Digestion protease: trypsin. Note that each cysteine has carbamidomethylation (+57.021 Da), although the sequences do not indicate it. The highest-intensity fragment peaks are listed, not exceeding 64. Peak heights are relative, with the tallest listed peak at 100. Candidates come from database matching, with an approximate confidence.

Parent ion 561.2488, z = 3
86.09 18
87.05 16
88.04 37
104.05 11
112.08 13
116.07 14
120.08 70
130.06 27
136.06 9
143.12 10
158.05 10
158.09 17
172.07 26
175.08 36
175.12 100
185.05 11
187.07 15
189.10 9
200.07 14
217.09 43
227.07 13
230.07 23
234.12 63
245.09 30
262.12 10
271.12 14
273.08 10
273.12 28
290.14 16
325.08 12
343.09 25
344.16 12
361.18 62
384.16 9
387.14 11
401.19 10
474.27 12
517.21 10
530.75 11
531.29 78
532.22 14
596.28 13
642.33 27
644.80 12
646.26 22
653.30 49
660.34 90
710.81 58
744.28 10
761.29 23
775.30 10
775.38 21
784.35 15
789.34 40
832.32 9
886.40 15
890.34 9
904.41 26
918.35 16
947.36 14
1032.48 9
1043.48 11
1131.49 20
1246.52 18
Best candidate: NFDNMREDEGLADR
Probability: 0.99
Mods: none; Formula: C67H104N22O27S; Calculated mass: 1680.7162 Da; Precursor mass error: +5.0 ppm; Bond coverage: 13 of 13; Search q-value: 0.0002; Measured neutral mass: 1680.725 Da; Order taken from the database: none
Peak identities:
mz,ion
175.12,y1
290.14,y2
361.18,y3
474.27,y4
531.29,y5
660.34,y6
775.38,y7
904.41,y8
530.75,y9^2
596.28,y10^2
653.30,y11^2
710.81,y12^2
784.35,y13^2
262.12,b2
158.09,y1-17
273.12,y2-17
344.16,y3-17
642.33,y6-18
886.40,y8-18
1043.48,y9-17
644.80,y11-17^2
245.09,b2-17
761.29,b6-17
890.34,b7-17
87.05,a1
234.12,a2
187.07,internal EG
401.19,internal RED
517.21,internal DNMR
532.22,internal MRED
86.09,imm L/I
88.04,imm D
104.05,imm M